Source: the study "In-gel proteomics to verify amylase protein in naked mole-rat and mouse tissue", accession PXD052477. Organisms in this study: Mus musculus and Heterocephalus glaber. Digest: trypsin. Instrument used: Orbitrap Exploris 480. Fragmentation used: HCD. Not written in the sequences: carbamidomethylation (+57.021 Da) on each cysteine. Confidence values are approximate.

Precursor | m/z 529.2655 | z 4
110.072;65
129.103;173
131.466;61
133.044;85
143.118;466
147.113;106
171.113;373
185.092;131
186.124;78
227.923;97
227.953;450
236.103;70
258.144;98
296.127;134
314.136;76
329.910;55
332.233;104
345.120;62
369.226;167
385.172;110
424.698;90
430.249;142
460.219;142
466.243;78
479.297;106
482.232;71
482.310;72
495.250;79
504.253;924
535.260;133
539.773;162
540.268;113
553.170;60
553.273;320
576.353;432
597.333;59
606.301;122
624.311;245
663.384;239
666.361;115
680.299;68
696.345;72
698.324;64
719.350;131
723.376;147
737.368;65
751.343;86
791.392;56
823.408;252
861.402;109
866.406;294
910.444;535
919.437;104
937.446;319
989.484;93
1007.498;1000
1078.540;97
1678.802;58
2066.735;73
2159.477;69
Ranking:
1) VASVAHSAPSEAPSCSPFGKK 99%
Modified residues: only the fixed ones; Formula: C91H144N26O30S; Calculated monoisotopic mass: 2113.0262 Da; Precursor mass error: +3.1 ppm; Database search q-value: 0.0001; Source protein: 55 kDa erythrocyte membrane protein (Mpp1, P70290); Residues the ladder does not order: V1-A2, V4-A8, P9-E11, G19-K20
Annotated peaks: 147.113 is y1, 332.233 is y3, 479.297 is y4, 576.353 is y5, 663.384 is y6, 823.408 is y7, 910.444 is y8, 1007.498 is y9, 504.253 is y9++, 1078.540 is y10, 539.773 is y10++, 696.345 is y13++, 171.113 is b2, 258.144 is b3, 723.376 is b8, 129.103 is y1-H2O, 989.484 is y9-H2O, 495.250 is y9-H2O++, 143.118 is a2, 185.092 is internal PS, 186.124 is internal GK, 296.127 is internal PSE-H2O, 314.136 is internal PSE, 385.172 is internal APSE, 430.249 is internal PFGK, 110.072 is immonium H, 133.044 is immonium C(cam)